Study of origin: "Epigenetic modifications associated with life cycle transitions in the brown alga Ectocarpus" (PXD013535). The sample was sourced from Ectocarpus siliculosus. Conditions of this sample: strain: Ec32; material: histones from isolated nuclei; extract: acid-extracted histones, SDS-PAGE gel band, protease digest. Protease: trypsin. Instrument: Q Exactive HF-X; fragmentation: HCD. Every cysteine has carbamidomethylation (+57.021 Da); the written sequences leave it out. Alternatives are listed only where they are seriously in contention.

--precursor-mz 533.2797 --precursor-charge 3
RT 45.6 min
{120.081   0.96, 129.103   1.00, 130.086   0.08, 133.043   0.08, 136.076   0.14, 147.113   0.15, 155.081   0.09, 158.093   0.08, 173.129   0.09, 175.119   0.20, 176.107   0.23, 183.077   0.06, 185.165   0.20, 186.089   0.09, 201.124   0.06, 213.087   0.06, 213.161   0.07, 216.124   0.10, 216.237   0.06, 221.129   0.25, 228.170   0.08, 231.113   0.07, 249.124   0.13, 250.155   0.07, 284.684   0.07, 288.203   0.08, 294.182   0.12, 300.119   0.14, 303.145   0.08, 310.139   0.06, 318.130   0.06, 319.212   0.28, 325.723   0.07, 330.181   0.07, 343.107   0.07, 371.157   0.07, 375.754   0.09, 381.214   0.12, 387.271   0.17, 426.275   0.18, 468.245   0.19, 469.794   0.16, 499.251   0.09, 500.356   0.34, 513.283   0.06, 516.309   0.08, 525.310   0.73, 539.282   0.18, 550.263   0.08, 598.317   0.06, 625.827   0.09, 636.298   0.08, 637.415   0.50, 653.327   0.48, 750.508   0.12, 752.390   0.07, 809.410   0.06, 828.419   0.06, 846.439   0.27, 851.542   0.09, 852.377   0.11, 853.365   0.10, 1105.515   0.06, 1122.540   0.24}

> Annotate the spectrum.
120.08 (imm. F), 129.10 (y1-18), 130.09 (y1-17), 147.11 (y1), 221.13 (a2), 231.11 (b2-18), 249.12 (b2), 294.18 (y2), 330.18 (b3-18), 371.16 (internal PDTG), 381.21 (y3), 468.25 (y4), 539.28 (y5), 625.83 (y12(2+)), 636.30 (y6-17), 653.33 (y6), 752.39 (y7), 809.41 (y8), 828.42 (b8-18), 846.44 (b8), 1105.52 (y11-17), 1122.54 (y11)

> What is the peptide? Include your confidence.
FTVKPDTGVNASSFK
Confidence in the match: 0.99

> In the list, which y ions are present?
y1, y2, y3, y4, y5, y6, y7, y8, y11 and y12.

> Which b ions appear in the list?
b2 and b8.

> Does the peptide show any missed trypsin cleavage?
Missed sites: 0.

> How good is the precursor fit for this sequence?
The calculated m/z equals 533.2789; accordingly, the error equals +1.6 ppm.